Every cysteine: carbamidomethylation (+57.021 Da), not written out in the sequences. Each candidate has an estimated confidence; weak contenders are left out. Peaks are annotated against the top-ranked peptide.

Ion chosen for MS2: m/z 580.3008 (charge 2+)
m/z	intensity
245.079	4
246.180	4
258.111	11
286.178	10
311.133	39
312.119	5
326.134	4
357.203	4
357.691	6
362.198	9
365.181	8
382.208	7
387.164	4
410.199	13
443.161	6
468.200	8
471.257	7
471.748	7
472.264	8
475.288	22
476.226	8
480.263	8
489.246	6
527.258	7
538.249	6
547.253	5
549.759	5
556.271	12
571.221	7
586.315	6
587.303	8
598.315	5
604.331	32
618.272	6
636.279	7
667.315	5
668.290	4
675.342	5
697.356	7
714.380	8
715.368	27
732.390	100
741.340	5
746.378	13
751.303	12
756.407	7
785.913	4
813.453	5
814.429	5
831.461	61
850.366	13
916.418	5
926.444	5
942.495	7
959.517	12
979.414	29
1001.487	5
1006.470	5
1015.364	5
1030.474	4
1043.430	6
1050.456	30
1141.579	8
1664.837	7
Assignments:
475.288 → y4
604.331 → y5 +E
732.390 → y6 +Q
831.461 → y7 +V
959.517 → y8 +Q
480.263 → y8++
556.271 → b5
586.315 → y5-H2O
587.303 → y5-NH3
714.380 → y6-H2O
715.368 → y6-NH3
357.691 → y6-H2O++
813.453 → y7-H2O
814.429 → y7-NH3
942.495 → y8-NH3
471.257 → y8-H2O++
471.748 → y8-NH3++
311.133 → b3-H2O
312.119 → b3-NH3
410.199 → b4-H2O
668.290 → b6-NH3
258.111 → internal-QE
Top candidate: EAQVQELQSK
Est. probability: 0.99
Theoretical neutral mass: 1158.5881 Da | Precursor mass error: -0.9 ppm | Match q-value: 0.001 | Protein: Myosin-11 (MYH11, P35749) | Location: 1258-1267 | Order taken from the database: E1-A2, L7-K10

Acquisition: organism=Homo sapiens. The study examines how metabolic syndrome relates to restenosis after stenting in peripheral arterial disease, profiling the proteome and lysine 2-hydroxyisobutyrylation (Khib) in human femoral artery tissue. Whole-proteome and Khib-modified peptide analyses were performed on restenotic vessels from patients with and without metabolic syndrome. Protein cleavage by trypsin. Instrument for these spectra: timsTOF Pro. The peak lists were processed by MaxQuant, which moves fragments of known charge to their 1+ m/z.